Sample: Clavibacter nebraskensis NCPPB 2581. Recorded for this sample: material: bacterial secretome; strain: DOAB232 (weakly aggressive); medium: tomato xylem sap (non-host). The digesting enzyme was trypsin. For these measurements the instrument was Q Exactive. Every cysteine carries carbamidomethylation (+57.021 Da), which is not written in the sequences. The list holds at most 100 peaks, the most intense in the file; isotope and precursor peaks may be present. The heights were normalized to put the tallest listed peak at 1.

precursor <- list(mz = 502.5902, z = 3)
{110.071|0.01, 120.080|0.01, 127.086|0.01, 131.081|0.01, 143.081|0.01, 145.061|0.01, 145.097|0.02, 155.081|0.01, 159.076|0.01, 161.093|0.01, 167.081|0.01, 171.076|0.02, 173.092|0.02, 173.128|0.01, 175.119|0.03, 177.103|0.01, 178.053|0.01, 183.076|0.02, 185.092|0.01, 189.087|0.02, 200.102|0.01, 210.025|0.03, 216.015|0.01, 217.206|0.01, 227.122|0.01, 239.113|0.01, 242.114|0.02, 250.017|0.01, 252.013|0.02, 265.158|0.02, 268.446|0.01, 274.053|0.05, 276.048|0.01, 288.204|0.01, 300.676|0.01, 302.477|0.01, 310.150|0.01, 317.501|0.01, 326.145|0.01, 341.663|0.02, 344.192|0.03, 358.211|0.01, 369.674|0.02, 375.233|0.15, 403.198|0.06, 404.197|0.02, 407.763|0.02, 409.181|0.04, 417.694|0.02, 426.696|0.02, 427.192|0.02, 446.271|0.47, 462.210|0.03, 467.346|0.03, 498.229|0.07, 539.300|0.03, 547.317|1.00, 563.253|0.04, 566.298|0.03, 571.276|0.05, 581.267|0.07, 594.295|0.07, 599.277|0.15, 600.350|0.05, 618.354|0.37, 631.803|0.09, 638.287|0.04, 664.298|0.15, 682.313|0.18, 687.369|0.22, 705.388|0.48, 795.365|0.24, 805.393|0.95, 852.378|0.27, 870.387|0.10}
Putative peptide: TSTHATTTSATASLR, very high
Modified residues: none
Formula: C60H104N20O25
Calculated mass: 1504.7481 Da
Precursor mass error: +0.4 ppm
Measured neutral mass: 1504.749 Da
Termini: one end was not made by the enzyme
Stretches of unproven order: T1-S2, T3-H4
Annotated peaks:
* 547.32 = y5
* 705.39 = y7
* 446.27 = y4
* 618.35 = y6
* 687.37 = y7-H2O
* 682.31 = b7-H2O
* 599.28 = b6
* 375.23 = y3
* 870.39 = b9-H2O
* 581.27 = b6-H2O
* 498.23 = b5
* 600.35 = y6-H2O
* 409.18 = b4-H2O
* 175.12 = y1
* 344.19 = y7-H2O++
* 427.19 = b4
* 189.09 = b2
* 265.16 = y5-H2O++
* 341.66 = b7-H2O++
* 171.08 = b2-H2O
* 145.10 = int AT-CO
* 173.09 = int AT
* 358.21 = y3-NH3
* 155.08 = int AT-H2O
* 326.15 = int STH
* 300.68 = y6-H2O++
* 310.15 = int THA
* 288.20 = y2
* 239.11 = int TH
* 159.08 = int SA
* 161.09 = a2
* 110.07 = immonium H
* 131.08 = int SA-CO